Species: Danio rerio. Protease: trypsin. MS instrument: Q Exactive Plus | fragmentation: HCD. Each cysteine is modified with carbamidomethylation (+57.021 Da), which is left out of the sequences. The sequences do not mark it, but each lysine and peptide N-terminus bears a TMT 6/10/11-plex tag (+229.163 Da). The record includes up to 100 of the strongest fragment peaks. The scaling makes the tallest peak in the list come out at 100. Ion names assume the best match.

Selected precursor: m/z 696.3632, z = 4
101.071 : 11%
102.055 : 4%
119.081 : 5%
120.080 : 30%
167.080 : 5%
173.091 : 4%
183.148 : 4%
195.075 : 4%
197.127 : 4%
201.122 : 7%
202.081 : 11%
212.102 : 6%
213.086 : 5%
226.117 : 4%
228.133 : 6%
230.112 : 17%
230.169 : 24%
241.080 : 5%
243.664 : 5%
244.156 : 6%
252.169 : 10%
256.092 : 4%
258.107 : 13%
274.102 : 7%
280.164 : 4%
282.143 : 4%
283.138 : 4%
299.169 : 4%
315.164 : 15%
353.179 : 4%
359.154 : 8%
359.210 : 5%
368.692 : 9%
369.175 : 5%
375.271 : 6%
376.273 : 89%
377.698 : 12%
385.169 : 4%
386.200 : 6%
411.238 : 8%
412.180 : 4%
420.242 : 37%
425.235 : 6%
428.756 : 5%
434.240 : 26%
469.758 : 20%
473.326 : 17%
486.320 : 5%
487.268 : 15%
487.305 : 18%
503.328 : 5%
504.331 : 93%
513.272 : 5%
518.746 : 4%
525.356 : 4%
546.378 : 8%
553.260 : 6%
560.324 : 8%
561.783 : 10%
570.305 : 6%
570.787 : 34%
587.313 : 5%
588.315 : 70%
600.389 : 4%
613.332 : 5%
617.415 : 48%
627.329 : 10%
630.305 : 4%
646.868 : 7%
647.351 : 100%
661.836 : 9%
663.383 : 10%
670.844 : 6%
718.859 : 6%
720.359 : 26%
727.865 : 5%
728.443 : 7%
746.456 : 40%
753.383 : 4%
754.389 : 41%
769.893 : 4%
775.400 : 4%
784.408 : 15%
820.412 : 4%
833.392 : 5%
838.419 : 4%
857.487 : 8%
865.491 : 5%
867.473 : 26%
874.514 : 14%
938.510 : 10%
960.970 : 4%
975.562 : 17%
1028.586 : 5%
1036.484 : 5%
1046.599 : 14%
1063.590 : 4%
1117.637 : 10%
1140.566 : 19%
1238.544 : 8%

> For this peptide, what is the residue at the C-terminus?
Lysine [K].

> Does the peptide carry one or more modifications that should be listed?
Yes; phosphorylation on S5.

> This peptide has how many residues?
The peptide is 21 residues long.

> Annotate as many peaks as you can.
376.273	y1
504.331	y2
617.415	y3
746.456	y4
874.514	y5
975.562	y6
1046.599	y7
1117.637	y8
359.210	b1
487.268	b2
588.315	b3
1036.484	b7
1238.544	b9
486.320	y2-H2O
487.305	y2-NH3
244.156	y2-NH3++
600.389	y3-NH3
728.443	y4-H2O
857.487	y5-NH3
428.756	y5-H2O++
1028.586	y7-H2O
570.305	b3-H2O
754.389	b5-H3PO4
867.473	b6-H3PO4
938.510	b7-H3PO4
1140.566	b9-H3PO4
560.324	a3
173.091	internal AT
201.122	internal IS
202.081	internal SN
212.102	internal QT-H2O
228.133	internal NL
230.112	internal QT
256.092	internal ASD-H2O
258.107	internal QE
274.102	internal ASD
299.169	internal NLA
315.164	internal ISN
359.154	internal TQE
386.200	internal SNLA
101.071	Imm-Q
102.055	Imm-E
230.169	whole tag

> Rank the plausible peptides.
EQTPS(+79.97)IASDISNLAATQELQK
Posterior probability: 95%
Could also be: EQT(+79.97)PSIASDISNLAATQELQK [5%]
The fragments leave the site open.

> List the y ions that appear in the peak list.
y1, y2, y3, y4, y5, y6, y7 and y8.

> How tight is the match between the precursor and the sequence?
Error in ppm: +1.2 (calculated m/z 696.3624).

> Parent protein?
Extended synaptotagmin-2-A isoform X1 (esyt2a, A0A8M2BIQ8), residues 753 to 773.